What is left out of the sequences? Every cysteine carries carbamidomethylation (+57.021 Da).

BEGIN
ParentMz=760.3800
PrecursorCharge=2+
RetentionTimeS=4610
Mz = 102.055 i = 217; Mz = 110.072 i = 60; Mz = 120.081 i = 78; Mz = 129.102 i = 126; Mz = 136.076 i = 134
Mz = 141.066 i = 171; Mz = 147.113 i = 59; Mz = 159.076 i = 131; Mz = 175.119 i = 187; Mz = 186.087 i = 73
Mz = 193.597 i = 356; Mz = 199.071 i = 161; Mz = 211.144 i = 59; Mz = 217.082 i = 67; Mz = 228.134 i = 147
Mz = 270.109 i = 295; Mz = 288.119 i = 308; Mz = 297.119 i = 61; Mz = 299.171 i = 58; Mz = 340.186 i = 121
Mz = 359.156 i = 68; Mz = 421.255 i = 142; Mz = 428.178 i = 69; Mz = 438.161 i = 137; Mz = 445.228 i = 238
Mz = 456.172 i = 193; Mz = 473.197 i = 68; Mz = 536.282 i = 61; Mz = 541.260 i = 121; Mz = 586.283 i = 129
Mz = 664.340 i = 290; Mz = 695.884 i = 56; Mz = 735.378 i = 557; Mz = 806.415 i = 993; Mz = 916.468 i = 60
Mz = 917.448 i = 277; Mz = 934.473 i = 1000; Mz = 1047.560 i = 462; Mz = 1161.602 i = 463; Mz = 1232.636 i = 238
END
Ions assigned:
102.055  imm E
120.081  imm F
141.066  b2-18
159.076  b2
175.119  y1
186.087  int(AN)
199.071  int(SE-18)
217.082  int(SE)
228.134  int(NL)
270.109  b3-18
288.119  b3
299.171  int(ANL)
359.156  b4
421.255  y3
456.172  b5-17
473.197  b5
536.282  y4
586.283  b6
664.340  y5
735.378  y6
806.415  y7
916.468  y8-18
917.448  y8-17
934.473  y8
1047.560  y9
1161.602  y10
1232.636  y11
Putative peptide: ASEANLQAAQDFVR
Probability: 0.99
Mods: none
Calculated monoisotopic mass: 1518.7427 Da
Precursor error: +1.8 ppm
Share of listed intensity explained: 81%
Cleavages seen: 11 of 13
Protein match: Inter-alpha-trypsin inhibitor heavy chain H1 (ITIH1, P19827)
Location: 347-360
Measured neutral mass: 1518.745 Da

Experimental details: organism=Homo sapiens. Sample details: extract: depleted plasma, basic reversed-phase peptide fraction; fraction: 6. The experiment used HCD for fragmentation.